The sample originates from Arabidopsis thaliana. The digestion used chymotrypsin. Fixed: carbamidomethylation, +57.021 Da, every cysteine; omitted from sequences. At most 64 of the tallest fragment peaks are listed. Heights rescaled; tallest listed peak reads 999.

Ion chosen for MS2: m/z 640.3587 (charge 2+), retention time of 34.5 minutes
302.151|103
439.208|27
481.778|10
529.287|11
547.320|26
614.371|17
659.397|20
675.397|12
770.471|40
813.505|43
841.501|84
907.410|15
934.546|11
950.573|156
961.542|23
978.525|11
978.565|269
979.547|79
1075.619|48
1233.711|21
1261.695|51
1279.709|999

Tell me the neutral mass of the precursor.
1278.703 Da, from (m/z − 1.00728) × 2.

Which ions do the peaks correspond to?
| m/z | ion |
|---|---|
| 302.151 | y2 |
| 439.208 | y3 |
| 529.287 | b4 |
| 675.397 | int(PQIKAH) |
| 770.471 | b6 |
| 813.505 | a7 |
| 841.501 | b7 |
| 950.573 | a8 |
| 961.542 | b8-NH3 |
| 978.565 | b8 |
| 1075.619 | b9 |
| 1279.709 | p |

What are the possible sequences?
  RFPQIKAHPW (confidence 0.99)

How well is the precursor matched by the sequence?
Against the calculated m/z of 640.3566, the error is +3.3 ppm.

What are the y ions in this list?
y2 and y3.